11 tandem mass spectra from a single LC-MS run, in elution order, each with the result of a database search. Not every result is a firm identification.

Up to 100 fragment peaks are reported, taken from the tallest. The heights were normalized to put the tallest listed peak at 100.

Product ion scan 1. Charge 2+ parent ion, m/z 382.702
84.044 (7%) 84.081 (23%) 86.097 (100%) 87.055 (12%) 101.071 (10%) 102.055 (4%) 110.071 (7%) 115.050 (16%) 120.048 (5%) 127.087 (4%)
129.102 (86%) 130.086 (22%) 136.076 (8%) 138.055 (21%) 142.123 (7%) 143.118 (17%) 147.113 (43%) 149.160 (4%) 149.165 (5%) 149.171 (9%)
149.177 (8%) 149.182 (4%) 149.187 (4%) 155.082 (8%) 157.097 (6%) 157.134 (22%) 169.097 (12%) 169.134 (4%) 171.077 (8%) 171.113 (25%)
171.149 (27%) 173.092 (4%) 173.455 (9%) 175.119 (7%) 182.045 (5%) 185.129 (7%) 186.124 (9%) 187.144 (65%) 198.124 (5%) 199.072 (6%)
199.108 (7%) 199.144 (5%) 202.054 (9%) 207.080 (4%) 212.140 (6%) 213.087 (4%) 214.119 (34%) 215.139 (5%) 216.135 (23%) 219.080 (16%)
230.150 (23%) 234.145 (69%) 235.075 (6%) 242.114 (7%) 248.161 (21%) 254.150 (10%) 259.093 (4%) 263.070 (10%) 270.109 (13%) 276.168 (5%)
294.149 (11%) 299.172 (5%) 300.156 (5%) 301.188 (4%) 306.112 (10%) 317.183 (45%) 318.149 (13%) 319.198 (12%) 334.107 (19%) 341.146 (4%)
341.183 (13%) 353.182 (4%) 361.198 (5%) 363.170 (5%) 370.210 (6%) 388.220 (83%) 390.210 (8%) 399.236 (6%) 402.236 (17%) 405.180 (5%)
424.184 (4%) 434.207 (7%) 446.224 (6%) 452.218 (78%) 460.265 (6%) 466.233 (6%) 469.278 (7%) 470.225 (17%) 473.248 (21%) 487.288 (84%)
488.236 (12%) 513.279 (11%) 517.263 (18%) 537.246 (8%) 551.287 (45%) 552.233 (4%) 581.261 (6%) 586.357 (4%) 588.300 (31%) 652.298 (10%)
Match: GGVVAM(ox)SK (leaning)
Interpreted peaks: 147.113 is y1 | 234.145 is y2 | 452.218 is y4 | 551.287 is y5 | 115.050 is b2 | 214.119 is b3 | 129.102 is y1-18 | 130.086 is y1-17 | 216.135 is y2-18 | 317.183 is y3-64 | 363.170 is y3-18 | 388.220 is y4-64 | 434.207 is y4-18 | 487.288 is y5-64 | 586.357 is y6-64 | 87.055 is a2 | 186.124 is a3 | 306.112 is int AM(ox)S | 318.149 is int VAM(ox) | 405.180 is int VAM(ox)S | 84.081 is K-17 immonium

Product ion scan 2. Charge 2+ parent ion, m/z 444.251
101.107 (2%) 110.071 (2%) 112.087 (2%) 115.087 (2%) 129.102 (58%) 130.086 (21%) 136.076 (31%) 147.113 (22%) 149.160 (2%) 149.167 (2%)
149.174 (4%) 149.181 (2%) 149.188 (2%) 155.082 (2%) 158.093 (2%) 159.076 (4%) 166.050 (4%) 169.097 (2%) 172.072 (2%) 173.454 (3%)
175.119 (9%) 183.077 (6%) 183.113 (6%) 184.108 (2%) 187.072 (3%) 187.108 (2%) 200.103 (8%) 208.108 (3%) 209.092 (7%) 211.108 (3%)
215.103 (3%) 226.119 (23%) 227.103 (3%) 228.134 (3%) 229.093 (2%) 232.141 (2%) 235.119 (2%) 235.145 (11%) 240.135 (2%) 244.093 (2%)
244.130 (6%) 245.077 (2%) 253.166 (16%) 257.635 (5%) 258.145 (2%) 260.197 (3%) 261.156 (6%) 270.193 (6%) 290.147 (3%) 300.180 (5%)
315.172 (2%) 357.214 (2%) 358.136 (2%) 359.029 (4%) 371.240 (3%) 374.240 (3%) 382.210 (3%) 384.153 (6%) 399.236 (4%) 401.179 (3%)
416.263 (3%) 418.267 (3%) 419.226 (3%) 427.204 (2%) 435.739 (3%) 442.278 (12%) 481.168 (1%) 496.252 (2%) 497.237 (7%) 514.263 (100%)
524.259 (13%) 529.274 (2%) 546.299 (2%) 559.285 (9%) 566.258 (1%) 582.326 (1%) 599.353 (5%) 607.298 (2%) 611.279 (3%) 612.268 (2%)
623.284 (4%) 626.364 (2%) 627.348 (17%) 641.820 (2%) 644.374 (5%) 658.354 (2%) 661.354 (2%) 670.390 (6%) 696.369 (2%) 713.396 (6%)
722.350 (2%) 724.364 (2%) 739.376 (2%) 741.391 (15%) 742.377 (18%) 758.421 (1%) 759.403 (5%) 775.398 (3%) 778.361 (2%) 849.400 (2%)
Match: LREDLNK (leaning)
Interpreted peaks: 147.113 is y1 | 261.156 is y2 | 374.240 is y3 | 270.193 is b2 | 399.236 is b3 | 514.263 is b4 | 257.635 is b4^2+ | 627.348 is b5 | 741.391 is b6 | 129.102 is y1-18 | 130.086 is y1-17 | 244.130 is y2-17 | 357.214 is y3-17 | 253.166 is b2-17 | 382.210 is b3-17 | 496.252 is b4-18 | 497.237 is b4-17 | 724.364 is b6-17 | 371.240 is a3 | 599.353 is a5 | 713.396 is a6 | 435.739 is precursor-17^2+ | 401.179 is int RED | 101.107 is K immonium | 112.087 is R-17 immonium

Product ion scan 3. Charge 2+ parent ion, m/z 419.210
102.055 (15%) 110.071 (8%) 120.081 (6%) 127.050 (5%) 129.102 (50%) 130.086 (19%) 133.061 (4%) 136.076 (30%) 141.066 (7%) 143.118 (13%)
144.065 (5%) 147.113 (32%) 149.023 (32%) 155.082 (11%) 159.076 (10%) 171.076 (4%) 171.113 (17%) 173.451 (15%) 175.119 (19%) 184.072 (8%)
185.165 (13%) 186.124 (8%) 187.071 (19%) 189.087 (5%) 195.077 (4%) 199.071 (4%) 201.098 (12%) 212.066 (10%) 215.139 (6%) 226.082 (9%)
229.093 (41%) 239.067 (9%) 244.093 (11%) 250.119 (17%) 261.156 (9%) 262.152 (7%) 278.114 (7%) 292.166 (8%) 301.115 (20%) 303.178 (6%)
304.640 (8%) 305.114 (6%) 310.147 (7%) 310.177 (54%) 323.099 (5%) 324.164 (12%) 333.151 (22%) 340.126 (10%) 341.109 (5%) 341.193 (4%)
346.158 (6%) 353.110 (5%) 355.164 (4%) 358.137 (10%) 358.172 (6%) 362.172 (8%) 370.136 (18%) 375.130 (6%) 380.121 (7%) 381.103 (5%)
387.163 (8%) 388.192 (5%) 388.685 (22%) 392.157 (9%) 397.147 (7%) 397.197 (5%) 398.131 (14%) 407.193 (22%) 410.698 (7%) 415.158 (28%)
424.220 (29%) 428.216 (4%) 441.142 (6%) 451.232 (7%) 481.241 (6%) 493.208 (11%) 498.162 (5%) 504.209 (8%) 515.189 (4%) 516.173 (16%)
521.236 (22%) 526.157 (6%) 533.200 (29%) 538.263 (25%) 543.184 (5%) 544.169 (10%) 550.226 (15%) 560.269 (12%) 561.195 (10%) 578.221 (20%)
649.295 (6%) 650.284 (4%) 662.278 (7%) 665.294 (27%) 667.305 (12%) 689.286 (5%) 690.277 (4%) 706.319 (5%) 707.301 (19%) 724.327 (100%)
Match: IGENNYK (confident)
Stretches of unproven order: none
Interpreted peaks: 147.113 is y1 | 310.177 is y2 | 424.220 is y3 | 538.263 is y4 | 667.305 is y5 | 724.327 is y6 | 171.113 is b2 | 129.102 is y1-18 | 130.086 is y1-17 | 292.166 is y2-18 | 407.193 is y3-17 | 521.236 is y4-17 | 649.295 is y5-18 | 650.284 is y5-17 | 706.319 is y6-18 | 707.301 is y6-17 | 143.118 is a2 | 410.698 is precursor-17^2+ | 301.115 is int GEN | 340.126 is int ENN-18 | 358.137 is int ENN | 392.157 is int NNY | 415.158 is int GENN | 102.055 is E immonium | 136.076 is Y immonium

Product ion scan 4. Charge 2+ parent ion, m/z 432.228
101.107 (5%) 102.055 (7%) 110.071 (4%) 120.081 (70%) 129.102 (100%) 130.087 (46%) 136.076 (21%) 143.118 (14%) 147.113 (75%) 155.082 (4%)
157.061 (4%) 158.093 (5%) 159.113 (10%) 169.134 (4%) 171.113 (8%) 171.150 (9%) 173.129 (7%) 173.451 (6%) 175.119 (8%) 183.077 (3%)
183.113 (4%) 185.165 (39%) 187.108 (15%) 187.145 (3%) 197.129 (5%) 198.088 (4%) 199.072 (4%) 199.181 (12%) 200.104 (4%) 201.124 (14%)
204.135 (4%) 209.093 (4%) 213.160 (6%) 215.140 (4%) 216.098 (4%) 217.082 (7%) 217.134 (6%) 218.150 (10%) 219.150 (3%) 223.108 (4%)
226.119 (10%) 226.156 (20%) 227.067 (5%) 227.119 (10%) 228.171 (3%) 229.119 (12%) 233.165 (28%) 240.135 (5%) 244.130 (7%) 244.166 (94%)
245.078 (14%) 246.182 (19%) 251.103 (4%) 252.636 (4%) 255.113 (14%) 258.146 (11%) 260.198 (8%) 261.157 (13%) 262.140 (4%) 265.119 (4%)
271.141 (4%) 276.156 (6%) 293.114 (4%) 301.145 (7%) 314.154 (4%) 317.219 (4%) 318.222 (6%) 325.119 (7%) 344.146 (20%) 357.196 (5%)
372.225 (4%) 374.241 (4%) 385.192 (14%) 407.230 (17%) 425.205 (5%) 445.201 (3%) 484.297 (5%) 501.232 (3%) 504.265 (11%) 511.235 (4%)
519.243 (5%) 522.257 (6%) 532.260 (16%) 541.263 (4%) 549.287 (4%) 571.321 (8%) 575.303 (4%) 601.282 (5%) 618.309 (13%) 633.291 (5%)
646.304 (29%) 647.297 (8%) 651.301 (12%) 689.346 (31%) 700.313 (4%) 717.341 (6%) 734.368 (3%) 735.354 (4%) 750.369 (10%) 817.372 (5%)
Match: IVEDYPK (fairly confident)
Stretches of unproven order: none
Interpreted peaks: 147.113 is y1 | 244.166 is y2 | 407.230 is y3 | 522.257 is y4 | 651.301 is y5 | 750.369 is y6 | 213.160 is b2 | 717.341 is b6 | 129.102 is y1-18 | 130.087 is y1-17 | 226.156 is y2-18 | 633.291 is y5-18 | 185.165 is a2 | 344.146 is int VED | 101.107 is K immonium | 102.055 is E immonium | 136.076 is Y immonium

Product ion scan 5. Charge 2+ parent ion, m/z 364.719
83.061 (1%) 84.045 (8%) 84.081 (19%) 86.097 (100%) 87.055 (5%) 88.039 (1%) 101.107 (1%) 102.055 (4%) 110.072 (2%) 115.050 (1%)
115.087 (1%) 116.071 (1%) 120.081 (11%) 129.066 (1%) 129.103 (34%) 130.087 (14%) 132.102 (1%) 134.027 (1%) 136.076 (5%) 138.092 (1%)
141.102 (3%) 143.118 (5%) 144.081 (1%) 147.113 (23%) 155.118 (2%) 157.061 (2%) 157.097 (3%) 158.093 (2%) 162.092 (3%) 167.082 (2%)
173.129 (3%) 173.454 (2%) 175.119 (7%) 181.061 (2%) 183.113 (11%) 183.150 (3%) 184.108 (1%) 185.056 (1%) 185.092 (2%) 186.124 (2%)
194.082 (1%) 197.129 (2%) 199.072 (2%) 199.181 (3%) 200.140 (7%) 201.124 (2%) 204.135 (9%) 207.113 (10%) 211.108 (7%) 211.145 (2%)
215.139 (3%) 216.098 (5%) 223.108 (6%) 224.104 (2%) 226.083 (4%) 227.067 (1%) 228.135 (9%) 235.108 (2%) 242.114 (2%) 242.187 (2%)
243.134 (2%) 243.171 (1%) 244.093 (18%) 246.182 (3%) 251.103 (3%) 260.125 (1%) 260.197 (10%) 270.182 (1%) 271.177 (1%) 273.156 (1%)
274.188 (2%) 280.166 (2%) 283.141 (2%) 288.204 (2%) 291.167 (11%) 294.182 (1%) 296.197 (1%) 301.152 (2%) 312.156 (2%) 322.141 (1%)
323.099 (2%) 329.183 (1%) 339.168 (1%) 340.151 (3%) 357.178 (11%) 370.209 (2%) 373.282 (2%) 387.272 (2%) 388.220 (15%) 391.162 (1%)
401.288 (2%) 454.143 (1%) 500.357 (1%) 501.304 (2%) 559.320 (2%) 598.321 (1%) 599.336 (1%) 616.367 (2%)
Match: LNLPSGK (fairly confident)
Stretches of unproven order: L1-N2
Interpreted peaks: 147.113 is y1 | 204.135 is y2 | 291.167 is y3 | 388.220 is y4 | 501.304 is y5 | 228.135 is b2 | 129.103 is y1-18 | 130.087 is y1-17 | 186.124 is y2-18 | 273.156 is y3-18 | 370.209 is y4-18 | 598.321 is y6-17 | 211.108 is b2-17 | 200.140 is a2 | 157.097 is int PS-28 | 167.082 is int PS-18 | 183.150 is int LP-28 | 185.092 is int PS | 211.145 is int LP | 224.104 is int PSG-18 | 242.114 is int PSG | 84.081 is K-17 immonium | 86.097 is L/I immonium | 87.055 is N immonium | 101.107 is K immonium

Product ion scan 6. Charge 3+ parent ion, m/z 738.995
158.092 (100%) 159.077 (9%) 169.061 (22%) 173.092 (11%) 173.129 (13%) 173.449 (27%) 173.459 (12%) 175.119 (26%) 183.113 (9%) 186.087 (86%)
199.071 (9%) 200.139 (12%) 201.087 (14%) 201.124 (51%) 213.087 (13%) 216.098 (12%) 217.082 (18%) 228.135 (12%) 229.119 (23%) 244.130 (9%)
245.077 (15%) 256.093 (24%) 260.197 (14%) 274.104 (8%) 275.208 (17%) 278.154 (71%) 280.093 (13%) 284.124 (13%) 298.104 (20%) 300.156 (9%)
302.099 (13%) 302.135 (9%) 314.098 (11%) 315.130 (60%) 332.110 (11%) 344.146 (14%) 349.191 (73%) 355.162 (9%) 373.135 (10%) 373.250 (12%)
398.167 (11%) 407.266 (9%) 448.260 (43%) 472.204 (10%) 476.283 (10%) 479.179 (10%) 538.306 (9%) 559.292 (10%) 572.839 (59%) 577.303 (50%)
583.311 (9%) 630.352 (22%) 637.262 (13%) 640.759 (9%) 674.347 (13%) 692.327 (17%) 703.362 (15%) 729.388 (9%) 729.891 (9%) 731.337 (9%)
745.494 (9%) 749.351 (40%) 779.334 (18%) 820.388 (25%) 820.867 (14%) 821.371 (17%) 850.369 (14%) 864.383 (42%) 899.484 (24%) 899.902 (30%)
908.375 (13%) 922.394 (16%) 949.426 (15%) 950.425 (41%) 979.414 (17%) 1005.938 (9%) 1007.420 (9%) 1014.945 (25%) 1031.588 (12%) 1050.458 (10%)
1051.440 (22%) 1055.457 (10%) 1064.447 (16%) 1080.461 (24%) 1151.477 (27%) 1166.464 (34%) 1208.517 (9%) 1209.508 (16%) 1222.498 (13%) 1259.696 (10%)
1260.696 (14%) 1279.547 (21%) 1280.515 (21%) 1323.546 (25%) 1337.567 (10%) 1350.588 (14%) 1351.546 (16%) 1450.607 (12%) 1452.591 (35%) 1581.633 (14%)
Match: unassigned

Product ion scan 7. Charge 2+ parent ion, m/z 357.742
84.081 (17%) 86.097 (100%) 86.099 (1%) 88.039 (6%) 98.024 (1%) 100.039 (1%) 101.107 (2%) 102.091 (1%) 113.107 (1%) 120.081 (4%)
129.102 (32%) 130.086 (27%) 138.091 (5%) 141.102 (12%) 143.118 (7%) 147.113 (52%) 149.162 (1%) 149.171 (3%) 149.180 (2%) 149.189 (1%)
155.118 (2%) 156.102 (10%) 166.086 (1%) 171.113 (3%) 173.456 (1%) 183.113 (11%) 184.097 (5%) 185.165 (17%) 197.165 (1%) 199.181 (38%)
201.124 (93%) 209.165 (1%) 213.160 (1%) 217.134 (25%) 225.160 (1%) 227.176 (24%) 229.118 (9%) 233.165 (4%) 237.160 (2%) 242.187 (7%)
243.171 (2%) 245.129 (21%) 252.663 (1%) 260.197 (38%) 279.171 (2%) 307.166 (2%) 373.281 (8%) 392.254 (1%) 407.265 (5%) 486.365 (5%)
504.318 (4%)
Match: none found

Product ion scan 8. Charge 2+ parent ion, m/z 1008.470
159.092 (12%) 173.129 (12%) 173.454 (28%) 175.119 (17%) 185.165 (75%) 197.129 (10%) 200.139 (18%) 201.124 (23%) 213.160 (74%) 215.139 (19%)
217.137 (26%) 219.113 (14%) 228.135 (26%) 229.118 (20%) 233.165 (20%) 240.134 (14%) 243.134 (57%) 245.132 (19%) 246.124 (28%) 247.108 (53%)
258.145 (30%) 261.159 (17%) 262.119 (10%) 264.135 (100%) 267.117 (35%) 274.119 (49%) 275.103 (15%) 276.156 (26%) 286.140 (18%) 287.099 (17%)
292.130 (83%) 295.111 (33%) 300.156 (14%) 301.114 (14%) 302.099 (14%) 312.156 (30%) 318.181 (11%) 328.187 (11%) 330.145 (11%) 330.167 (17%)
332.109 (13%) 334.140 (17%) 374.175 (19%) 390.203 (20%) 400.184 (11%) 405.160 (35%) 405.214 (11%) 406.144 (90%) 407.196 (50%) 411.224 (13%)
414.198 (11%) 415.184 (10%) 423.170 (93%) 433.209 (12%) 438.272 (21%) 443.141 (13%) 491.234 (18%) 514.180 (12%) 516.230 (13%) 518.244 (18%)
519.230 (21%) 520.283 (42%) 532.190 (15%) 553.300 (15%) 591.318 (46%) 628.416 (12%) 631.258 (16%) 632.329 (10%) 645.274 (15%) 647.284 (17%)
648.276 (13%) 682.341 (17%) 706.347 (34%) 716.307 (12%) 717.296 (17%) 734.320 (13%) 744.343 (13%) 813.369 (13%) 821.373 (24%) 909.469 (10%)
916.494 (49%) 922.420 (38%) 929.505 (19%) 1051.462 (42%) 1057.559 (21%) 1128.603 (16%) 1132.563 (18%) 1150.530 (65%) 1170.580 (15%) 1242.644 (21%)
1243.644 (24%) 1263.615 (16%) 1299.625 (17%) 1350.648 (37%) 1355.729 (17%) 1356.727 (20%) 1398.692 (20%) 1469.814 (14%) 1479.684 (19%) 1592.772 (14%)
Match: unknown
Some peaks fit a peptide that may have been co-isolated: QYMLESIVETDDALMEK (2+, m/z 1007.97): 276.156 is y2 | 292.130 is b2 | 407.196 is y3 | 423.170 is b3 | 520.283 is y4 | 591.318 is y5 | 706.347 is y6 | 821.373 is y7 | 922.420 is y8 | 1051.462 is y9 | 1150.530 is y10 | 1263.615 is y11 | 1350.648 is y12 | 1479.684 is y13 | 1592.772 is y14

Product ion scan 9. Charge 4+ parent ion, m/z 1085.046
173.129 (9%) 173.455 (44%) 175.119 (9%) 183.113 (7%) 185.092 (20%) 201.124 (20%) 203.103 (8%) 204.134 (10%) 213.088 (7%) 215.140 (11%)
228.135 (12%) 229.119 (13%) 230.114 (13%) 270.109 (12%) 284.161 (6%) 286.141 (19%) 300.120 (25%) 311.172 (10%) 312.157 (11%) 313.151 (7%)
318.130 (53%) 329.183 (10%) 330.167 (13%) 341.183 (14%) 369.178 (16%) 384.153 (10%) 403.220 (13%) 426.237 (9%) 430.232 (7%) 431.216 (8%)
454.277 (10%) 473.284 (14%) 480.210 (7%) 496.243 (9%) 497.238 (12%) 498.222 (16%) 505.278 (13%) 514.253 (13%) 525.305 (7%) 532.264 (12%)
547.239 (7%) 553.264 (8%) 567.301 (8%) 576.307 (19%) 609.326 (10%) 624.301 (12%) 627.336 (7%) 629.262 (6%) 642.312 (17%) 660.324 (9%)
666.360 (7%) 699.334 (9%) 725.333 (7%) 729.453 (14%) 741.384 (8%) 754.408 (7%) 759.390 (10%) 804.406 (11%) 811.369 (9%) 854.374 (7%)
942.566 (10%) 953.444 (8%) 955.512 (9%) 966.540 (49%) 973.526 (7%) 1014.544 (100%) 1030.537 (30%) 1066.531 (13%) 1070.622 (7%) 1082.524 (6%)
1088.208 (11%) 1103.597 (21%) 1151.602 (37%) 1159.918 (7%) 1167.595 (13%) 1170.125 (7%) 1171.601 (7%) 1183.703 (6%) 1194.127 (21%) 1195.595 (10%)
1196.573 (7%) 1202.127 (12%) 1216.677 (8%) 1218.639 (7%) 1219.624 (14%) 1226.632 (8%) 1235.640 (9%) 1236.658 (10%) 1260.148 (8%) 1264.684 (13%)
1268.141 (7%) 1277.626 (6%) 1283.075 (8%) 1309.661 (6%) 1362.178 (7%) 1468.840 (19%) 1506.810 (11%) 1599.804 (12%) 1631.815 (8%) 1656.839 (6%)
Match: unassigned

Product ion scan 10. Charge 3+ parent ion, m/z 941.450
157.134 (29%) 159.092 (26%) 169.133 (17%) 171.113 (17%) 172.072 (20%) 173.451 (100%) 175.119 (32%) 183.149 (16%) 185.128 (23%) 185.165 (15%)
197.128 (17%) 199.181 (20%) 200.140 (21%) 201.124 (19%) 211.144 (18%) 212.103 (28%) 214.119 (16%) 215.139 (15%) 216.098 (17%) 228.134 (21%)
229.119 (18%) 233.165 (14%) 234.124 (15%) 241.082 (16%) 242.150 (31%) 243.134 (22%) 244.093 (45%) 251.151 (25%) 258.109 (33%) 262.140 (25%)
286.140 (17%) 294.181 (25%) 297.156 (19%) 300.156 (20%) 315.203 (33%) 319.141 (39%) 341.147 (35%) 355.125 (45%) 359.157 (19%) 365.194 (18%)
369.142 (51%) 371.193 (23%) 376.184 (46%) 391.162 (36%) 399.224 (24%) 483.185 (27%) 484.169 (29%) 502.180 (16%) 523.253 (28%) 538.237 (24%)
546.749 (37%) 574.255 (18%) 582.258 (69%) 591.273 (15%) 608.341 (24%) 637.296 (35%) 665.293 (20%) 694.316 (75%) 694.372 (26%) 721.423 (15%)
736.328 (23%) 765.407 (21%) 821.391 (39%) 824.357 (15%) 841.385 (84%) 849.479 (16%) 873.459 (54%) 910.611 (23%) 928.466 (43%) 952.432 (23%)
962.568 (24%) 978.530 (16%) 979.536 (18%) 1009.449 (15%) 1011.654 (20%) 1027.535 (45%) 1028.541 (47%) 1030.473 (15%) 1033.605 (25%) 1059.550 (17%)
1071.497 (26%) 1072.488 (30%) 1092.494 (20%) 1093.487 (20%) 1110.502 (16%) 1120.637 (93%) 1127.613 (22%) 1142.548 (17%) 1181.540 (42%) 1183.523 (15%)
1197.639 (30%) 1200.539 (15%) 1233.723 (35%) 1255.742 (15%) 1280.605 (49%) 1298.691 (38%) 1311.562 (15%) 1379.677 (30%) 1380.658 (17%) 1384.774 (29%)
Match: unassigned
Some peaks fit a peptide that may have been co-isolated: EENEFLSALQINSIFK (2+, m/z 941.48): 294.181 is y2 | 502.180 is b4 | 608.341 is y5 | 721.423 is y6 | 849.479 is y7 | 962.568 is y8 | 1033.605 is y9 | 1120.637 is y10 | 1233.723 is y11

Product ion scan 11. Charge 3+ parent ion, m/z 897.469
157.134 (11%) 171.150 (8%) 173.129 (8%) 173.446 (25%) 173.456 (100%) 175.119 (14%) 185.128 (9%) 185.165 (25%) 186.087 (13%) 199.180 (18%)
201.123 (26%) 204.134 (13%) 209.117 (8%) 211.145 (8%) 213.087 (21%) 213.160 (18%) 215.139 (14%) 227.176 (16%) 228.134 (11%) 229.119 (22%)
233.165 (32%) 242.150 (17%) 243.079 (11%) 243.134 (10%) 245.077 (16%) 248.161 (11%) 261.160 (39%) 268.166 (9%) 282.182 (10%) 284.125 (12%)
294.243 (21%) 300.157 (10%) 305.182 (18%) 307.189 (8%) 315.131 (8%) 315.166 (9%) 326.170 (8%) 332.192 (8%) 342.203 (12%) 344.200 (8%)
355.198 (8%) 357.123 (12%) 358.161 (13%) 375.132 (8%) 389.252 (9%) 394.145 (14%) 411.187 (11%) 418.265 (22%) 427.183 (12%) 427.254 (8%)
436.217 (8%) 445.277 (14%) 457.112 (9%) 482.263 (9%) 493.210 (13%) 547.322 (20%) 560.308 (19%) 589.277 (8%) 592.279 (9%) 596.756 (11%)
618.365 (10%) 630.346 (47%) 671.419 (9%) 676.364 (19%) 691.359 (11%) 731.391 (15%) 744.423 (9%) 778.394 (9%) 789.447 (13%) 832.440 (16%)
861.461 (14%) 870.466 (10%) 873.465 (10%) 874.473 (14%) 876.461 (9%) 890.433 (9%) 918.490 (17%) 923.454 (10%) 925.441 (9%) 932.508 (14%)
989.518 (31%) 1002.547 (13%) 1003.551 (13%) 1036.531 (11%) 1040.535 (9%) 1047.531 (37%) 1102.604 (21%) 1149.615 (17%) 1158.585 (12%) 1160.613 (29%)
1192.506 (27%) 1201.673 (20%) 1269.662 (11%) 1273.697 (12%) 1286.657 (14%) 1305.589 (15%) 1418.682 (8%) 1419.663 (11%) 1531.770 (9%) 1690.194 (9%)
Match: unknown

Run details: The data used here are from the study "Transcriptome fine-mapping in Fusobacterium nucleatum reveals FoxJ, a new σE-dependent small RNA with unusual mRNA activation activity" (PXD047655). Species sampled: Fusobacterium nucleatum subsp. nucleatum ATCC 23726. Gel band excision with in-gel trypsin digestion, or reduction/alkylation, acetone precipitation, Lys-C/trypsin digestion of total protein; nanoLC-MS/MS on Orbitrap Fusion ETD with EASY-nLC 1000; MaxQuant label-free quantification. Recorded for this sample: strain: ATCC 23726; material: cells; genome: NZ_CP028109.1. The protease used was trypsin. Instrument used: Orbitrap Fusion. Fragmentation used: HCD.